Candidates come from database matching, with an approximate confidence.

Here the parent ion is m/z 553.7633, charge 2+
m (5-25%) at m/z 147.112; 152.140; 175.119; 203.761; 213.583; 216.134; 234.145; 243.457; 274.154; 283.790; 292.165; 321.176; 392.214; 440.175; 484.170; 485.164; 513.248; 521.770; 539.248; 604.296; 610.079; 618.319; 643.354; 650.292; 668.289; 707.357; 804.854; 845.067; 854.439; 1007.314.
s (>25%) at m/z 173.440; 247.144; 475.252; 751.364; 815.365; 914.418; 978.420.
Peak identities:
147.11  y1
234.15  y2
321.18  y3
392.21  y4
539.25  y5
668.29  y6
815.37  y7
978.42  y8
292.17  b2
216.13  y2-H2O
475.25  y5-CH4SO
604.30  y6-CH4SO
751.36  y7-CH4SO
914.42  y8-CH4SO
274.15  b2-H2O
Interpretation: KYFEM(+15.99)ASSK
Conf.: 0.99
Modifications: oxidation on M5
Calculated monoisotopic mass: 1105.5114 Da
Error: +0.6 ppm
Bonds covered: 8 of 8
Protein match: Multiprotein-complex assembly TPR repeat-containing protein (CD630_21230, Q185R2)
Location: 421-429
Order not shown by the fragments: none

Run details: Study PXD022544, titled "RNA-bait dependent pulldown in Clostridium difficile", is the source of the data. The sample was sourced from Clostridioides difficile 630. The sample: strain: 630; material: cell lysate; extract: RNA-bait pull-down eluate (streptavidin beads). Protease: trypsin. Note that the data were acquired on Orbitrap Fusion with HCD fragmentation.